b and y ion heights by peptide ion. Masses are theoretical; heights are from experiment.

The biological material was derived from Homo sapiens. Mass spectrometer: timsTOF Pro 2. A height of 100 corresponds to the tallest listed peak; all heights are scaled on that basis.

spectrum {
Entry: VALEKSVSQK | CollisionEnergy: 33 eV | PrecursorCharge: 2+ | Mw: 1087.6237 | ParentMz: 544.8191
peak_mz;rel_int %;ion
362.203;45;y3+
413.239;38;b4+
461.272;20;y4+
541.334;100;b5+
548.304;80;y5+
628.366;20;b6+
676.399;87;y6+
727.435;43;b7+
805.441;87;y7+
918.525;98;y8+
942.525;100;b9+
989.563;20;y9+
}

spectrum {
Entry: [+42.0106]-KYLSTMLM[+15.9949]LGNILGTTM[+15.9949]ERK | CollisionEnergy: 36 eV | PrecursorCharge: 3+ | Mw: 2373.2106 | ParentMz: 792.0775
peak_mz;rel_int %;ion
267.650;100;b4++
579.292;27;y4+
680.340;25;y5+
766.380;11;b6+
898.470;42;b16++
1021.028;44;y18++
1026.500;23;b8+
1036.509;27;b18++
}

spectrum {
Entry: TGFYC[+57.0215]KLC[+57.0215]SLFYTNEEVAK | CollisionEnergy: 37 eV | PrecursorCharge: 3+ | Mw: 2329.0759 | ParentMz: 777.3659
peak_mz;rel_int %;ion
306.145;26;b3+
446.261;23;y4+
477.232;74;y8++
515.728;49;b8++
575.304;44;y5+
629.239;11;b5+
689.320;27;b11++
689.346;100;y6+
790.394;23;y7+
851.429;32;y14++
931.445;11;y15++
953.457;83;y8+
1012.976;13;y16++
1030.448;25;b8+
1086.511;24;y17++
1100.526;65;y9+
1117.480;25;b9+
1300.642;37;y11+
}

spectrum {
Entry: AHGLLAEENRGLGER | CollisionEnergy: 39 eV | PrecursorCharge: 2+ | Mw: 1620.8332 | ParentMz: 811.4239
peak_mz;rel_int %;ion
266.125;65;b3+
379.209;38;b4+
492.293;53;b5+
531.289;29;y5+
563.330;31;b6+
687.390;62;y6+
692.373;14;b7+
801.433;49;y7+
821.415;47;b8+
930.475;33;y8+
1091.559;100;b10+
1130.555;28;y10+
1243.639;28;y11+
1261.665;15;b12+
1447.729;13;b14+
}

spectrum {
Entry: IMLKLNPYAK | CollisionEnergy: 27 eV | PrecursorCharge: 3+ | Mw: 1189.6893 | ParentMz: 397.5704
peak_mz;rel_int %;ion
218.150;86;y2+
381.213;55;y3+
478.266;100;y4+
486.311;73;b4+
592.309;92;y5+
705.393;81;y6+
713.438;12;b6+
}

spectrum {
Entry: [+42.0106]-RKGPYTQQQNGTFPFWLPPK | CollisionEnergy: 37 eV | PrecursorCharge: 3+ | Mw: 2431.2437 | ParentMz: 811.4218
peak_mz;rel_int %;ion
244.166;100;y2+
437.233;88;b7++
780.404;54;y13++
873.458;49;b7+
989.982;74;b16++
1025.015;62;y17++
1046.524;57;b17++
1053.526;51;y18++
1095.050;18;b18++
}